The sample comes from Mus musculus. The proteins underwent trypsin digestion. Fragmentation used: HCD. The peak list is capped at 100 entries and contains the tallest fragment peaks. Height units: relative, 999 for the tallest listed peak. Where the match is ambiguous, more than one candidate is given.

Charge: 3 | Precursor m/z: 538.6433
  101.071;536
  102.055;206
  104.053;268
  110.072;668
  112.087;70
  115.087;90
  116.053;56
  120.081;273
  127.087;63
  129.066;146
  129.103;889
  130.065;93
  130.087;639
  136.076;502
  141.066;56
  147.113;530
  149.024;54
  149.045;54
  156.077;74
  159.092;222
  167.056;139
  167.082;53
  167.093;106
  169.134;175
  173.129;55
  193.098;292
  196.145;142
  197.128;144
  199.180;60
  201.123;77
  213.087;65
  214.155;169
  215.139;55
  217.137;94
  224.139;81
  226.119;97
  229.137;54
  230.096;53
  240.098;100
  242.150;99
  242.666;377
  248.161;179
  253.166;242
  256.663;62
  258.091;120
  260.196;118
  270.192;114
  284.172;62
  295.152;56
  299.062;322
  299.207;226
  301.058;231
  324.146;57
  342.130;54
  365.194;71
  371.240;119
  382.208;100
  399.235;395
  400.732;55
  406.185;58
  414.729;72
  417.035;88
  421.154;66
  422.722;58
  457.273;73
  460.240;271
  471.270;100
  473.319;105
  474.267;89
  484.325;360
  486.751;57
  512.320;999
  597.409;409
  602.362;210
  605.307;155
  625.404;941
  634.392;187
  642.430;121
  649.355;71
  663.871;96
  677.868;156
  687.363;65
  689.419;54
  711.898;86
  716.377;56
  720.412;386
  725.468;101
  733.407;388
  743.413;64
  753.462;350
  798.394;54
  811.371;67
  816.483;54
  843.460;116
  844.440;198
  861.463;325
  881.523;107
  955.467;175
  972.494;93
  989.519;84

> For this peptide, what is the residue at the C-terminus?
Lysine, K.

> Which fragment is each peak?
147.113 -> y1 +K, 260.196 -> y2 +L, 473.319 -> y4 +RG, 602.362 -> y5 +E, 733.407 -> y6 +M, 861.463 -> y7 +Q, 989.519 -> y8 +Q, 270.192 -> b2 +IR, 399.235 -> b3 +E, 512.320 -> b4 +L, 256.663 -> b4++, 625.404 -> b5 +L, 753.462 -> b6 +Q, 881.523 -> b7 +Q, 649.355 -> b10++ +MER, 677.868 -> b11++ +G, 129.103 -> y1-H2O, 130.087 -> y1-NH3, 299.207 -> y3-H2O, 716.377 -> y6-NH3, 844.440 -> y7-NH3, 422.722 -> y7-NH3++, 972.494 -> y8-NH3, 486.751 -> y8-NH3++, 253.166 -> b2-NH3, 127.087 -> b2-NH3++, 382.208 -> b3-NH3, 371.240 -> a3, 484.325 -> a4, 597.409 -> a5, 725.468 -> a6, 101.071 -> Q immonium, 102.055 -> E immonium, 104.053 -> M immonium, 112.087 -> R-NH3 immonium

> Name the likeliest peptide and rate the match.
IRELLQQMERGLK
Estimated probability: 99%